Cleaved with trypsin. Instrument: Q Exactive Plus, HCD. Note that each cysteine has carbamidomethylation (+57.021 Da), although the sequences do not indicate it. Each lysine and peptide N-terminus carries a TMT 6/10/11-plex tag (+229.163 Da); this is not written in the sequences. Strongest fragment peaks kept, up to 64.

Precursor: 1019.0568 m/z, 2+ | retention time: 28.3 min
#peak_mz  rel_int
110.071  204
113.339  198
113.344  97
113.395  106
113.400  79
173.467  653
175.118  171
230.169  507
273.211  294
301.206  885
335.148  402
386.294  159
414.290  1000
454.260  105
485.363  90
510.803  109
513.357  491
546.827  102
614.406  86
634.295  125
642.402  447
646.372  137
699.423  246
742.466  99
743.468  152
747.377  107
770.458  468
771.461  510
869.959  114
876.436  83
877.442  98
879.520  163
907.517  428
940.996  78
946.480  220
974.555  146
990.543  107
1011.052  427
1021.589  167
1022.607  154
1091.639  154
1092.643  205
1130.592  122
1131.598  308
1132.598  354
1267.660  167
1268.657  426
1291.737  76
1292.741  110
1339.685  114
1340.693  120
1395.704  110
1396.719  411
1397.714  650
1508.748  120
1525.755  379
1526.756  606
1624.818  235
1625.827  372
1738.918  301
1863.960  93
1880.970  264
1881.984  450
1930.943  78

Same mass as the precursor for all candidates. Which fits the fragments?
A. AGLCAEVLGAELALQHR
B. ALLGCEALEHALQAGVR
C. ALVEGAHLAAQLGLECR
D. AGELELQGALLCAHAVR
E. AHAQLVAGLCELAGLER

Choose C, ALVEGAHLAAQLGLECR. Matched b and y ions stand at 2 for A, 3 for B, 17 for C, 2 for D and 2 for E.

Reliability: 99%
Matched peaks:
m/z 175.118: y1+ +R
m/z 335.148: y2+ +C
m/z 634.295: y5+ +GLE
m/z 747.377: y6+ +L
m/z 946.480: y8+ +AQ
m/z 1130.592: y10+ +LA
m/z 1267.660: y11+ +H
m/z 1395.704: y13+ +GA
m/z 301.206: b1+ +A
m/z 414.290: b2+ +L
m/z 513.357: b3+ +V
m/z 642.402: b4+ +E
m/z 699.423: b5+ +G
m/z 770.458: b6+ +A
m/z 907.517: b7+ +H
m/z 510.803: b8++ +L
m/z 1091.639: b9+ +A
m/z 273.211: a1+
m/z 386.294: a2+
m/z 485.363: a3+
m/z 614.406: a4+
m/z 742.466: a6+
m/z 879.520: a7+
m/z 110.071: immonium H
m/z 230.169: intact tag
m/z 1092.643: b9+ isotope